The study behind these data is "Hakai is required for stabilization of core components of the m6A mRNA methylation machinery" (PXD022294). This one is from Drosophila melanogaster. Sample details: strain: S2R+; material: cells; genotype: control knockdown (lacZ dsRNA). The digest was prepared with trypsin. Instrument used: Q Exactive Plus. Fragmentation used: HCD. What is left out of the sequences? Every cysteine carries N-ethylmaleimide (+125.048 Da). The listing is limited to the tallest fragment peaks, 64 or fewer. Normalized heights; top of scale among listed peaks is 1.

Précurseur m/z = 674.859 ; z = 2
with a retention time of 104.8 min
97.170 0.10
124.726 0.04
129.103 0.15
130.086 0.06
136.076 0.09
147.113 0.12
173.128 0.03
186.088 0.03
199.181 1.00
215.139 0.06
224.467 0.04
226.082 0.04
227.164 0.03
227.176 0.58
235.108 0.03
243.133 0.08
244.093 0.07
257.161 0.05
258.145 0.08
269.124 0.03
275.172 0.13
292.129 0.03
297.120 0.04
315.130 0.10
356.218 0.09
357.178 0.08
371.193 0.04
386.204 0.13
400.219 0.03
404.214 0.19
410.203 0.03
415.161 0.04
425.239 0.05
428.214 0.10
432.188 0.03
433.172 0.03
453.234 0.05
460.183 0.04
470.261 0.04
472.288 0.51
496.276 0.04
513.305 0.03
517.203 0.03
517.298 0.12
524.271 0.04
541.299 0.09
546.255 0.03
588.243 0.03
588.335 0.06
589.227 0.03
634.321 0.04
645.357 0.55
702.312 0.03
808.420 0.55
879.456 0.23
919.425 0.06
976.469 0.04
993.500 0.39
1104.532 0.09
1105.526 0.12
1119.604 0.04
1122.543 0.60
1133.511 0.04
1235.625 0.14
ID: ILENAYGAIEQK
Estimated probability: 0.99
Chemical formula: C60H97N15O20 | Backbone bonds with an ion: 11 of 11 | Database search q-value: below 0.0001 | Species: Drosophila melanogaster | Measured neutral mass: 1347.703 Da
Peak labels: {"y1-H2O": 129.103, "y1-NH3": 130.086, "imm. Y": 136.076, "y1": 147.113, "internal-NA": 186.088, "a2": 199.181, "internal-LE-CO": 215.139, "internal-EN-H2O": 226.082, "b2": 227.176, "internal-AY": 235.108, "internal-LE": 243.133, "internal-EN": 244.093, "y2-H2O": 257.161, "y2-NH3": 258.145, "y2": 275.172, "internal-AYG": 292.129, "internal-ENA-H2O": 297.120, "internal-ENA": 315.130, "b3": 356.218, "internal-LEN": 357.178, "internal-IEQ": 371.193, "y3-H2O": 386.204, "y3": 404.214, "internal-LENA": 428.214, "b4-NH3": 453.234, "b4": 470.261, "a5": 513.305, "y4": 517.298, "b5-NH3": 524.271, "b5": 541.299, "y5": 588.335, "y6": 645.357, "y7": 808.420, "y8": 879.456, "y9-NH3": 976.469, "y9": 993.500, "y10-H2O": 1104.532, "y10-NH3": 1105.526, "y10": 1122.543, "y11": 1235.625}